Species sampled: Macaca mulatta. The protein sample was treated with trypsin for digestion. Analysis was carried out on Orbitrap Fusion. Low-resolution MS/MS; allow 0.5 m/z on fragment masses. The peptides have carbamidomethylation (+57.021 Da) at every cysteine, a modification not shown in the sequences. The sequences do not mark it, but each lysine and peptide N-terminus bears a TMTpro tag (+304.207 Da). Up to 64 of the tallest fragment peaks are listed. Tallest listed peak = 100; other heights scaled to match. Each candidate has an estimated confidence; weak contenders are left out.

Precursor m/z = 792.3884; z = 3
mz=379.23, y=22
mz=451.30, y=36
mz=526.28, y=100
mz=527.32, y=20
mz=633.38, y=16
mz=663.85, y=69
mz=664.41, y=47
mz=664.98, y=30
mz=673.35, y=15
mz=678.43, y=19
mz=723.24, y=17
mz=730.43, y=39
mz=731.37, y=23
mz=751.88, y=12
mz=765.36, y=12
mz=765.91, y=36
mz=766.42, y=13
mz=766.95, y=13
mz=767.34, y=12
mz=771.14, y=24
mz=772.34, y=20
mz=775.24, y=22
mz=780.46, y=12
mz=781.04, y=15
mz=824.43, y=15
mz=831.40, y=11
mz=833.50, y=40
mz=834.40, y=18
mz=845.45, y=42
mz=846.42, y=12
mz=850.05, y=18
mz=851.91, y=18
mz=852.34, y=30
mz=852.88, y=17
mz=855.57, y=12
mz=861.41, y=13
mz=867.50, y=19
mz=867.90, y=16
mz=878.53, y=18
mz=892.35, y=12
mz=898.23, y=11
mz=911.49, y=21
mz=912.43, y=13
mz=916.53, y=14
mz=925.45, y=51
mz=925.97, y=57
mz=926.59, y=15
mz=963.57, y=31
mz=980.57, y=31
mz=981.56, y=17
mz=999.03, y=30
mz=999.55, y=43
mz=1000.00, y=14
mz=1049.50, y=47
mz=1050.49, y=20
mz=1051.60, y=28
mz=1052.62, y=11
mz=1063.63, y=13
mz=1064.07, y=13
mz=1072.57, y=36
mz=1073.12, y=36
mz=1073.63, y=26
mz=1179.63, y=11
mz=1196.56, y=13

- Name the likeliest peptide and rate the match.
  {"EQASLFAQM[+15.9949]GFDGFFFGR": 0.99}

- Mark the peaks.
  379.23,y_3
526.28,y_4
527.32,y_4 iso1
633.38,b_3
663.85,b_9++
673.35,y_5
730.43,y_6
731.37,y_6 iso1
765.91,b_11++
833.50,b_5
834.40,b_5 iso1
845.45,y_7
846.42,y_7 iso1
852.34,b_13++
916.53,b_14-H2O++
925.45,b_14++
963.57,b_6-NH3
980.57,b_6
981.56,b_6 iso1
999.03,b_15++
1049.50,y_9
1050.49,y_9 iso1
1051.60,b_7
1052.62,b_7 iso1
1063.63,b_16-H2O++
1072.57,b_16++
1179.63,b_8
1196.56,y_10

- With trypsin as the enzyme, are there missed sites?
  No missed sites.

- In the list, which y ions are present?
  y3, y4, y5, y6, y7, y9 and y10.

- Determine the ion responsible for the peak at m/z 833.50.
  m/z: 833.50 | Ion: b_5 | Description: the first 5 residues (EQASL), charge 1+